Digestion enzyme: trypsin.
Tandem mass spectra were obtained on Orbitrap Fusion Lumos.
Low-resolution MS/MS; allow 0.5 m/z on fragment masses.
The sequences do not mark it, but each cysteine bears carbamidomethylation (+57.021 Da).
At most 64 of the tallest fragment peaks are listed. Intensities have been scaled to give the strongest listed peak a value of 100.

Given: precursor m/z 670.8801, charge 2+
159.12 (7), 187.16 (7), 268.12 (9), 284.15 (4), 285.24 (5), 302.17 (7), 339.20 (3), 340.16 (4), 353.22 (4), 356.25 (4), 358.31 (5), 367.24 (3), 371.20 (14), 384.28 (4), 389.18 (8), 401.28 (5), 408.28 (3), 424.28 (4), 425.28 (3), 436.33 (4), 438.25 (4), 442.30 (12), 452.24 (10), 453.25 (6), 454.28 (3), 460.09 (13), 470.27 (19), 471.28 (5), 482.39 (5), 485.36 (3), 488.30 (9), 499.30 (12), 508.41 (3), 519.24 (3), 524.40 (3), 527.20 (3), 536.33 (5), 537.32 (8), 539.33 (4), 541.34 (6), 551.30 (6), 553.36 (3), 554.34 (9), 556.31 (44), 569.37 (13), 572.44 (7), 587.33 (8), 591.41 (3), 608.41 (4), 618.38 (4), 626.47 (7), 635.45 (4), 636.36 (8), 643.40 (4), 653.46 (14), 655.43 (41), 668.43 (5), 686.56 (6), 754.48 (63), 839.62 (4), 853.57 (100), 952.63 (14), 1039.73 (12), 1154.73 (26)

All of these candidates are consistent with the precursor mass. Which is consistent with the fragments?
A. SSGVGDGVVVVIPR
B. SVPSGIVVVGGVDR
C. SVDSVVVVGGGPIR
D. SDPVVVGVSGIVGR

C; SVDSVVVVGGGPIR. In terms of matched b and y ions, the counts are 0 for A, 8 for B, 15 for C and 1 for D.

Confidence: 99%
Fragment matches: {"442.30": "y4+", "499.30": "y5+", "556.31": "y6+", "655.43": "y7+", "754.48": "y8+", "853.57": "y9+", "952.63": "y10+", "1039.73": "y11+", "1154.73": "y12+", "187.16": "b2+", "302.17": "b3+", "389.18": "b4+", "488.30": "b5+", "587.33": "b6+", "367.24": "y3-H2O+", "424.28": "y4-H2O+", "482.39": "y5-NH3+", "539.33": "y6-NH3+", "284.15": "b3-H2O+", "371.20": "b4-H2O+", "470.27": "b5-H2O+", "569.37": "b6-H2O+", "668.43": "b7-H2O+", "159.12": "a2+"}